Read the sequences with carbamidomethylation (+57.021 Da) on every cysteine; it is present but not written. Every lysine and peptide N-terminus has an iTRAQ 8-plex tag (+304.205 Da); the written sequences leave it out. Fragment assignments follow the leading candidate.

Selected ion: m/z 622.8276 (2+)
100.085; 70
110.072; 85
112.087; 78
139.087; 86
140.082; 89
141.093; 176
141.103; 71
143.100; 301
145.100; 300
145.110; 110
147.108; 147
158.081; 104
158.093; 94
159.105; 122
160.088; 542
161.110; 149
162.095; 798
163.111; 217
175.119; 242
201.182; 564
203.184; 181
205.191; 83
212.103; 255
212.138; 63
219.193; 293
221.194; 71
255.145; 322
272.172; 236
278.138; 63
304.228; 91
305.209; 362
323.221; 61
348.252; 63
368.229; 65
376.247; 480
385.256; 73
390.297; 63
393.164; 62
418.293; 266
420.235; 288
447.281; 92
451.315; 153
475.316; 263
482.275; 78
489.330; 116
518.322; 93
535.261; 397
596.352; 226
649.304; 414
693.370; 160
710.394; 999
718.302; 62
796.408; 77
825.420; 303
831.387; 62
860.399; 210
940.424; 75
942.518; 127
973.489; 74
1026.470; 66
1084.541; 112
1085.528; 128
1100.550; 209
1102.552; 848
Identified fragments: 175.119 y1; 272.172 y2; 385.256 y3; 596.352 y5; 710.394 y6; 825.420 y7; 420.235 b1; 535.261 b2; 649.304 b3; 860.399 b5; 973.489 b6; 158.093 y1-NH3; 255.145 y2-NH3; 368.229 y3-NH3; 482.275 y4-NH3; 693.370 y6-NH3; 112.087 R-NH3 immonium
Rank 1: DDNPNLPR - firm, 99%
Modified residues: only the fixed ones; Chemical formula: C45[13C]7H85N16[15N]O18; Bond coverage: 6 of 7; Organism: Homo sapiens; Precursor neutral mass: 1243.641 Da

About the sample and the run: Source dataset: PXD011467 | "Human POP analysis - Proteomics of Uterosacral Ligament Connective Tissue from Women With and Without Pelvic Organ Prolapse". This one is from Homo sapiens. The sample: material: uterosacral ligament connective tissue. Proteins were cut into peptides with trypsin. Acquired on Q Exactive.